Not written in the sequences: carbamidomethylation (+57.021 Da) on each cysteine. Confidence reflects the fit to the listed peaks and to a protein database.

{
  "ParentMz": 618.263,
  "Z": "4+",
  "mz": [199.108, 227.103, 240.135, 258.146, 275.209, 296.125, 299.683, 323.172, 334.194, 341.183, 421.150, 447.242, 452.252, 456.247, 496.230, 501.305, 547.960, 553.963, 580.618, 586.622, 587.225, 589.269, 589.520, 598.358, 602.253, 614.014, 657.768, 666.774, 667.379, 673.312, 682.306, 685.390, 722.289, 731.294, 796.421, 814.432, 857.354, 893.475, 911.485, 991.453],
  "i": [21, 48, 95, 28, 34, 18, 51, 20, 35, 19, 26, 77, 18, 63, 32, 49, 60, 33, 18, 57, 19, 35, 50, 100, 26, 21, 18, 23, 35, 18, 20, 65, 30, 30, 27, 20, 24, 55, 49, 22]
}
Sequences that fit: unidentified

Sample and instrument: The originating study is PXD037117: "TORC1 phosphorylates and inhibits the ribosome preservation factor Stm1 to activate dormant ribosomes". Organisms in this study: Saccharomyces cerevisiae and Homo sapiens. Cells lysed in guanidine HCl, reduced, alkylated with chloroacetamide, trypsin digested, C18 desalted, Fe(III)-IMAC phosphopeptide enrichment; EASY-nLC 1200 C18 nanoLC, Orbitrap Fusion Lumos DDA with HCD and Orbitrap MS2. Conditions of this sample: extract: phosphopeptides (Fe(III)-IMAC enrichment). The peptides were measured on Orbitrap Fusion Lumos.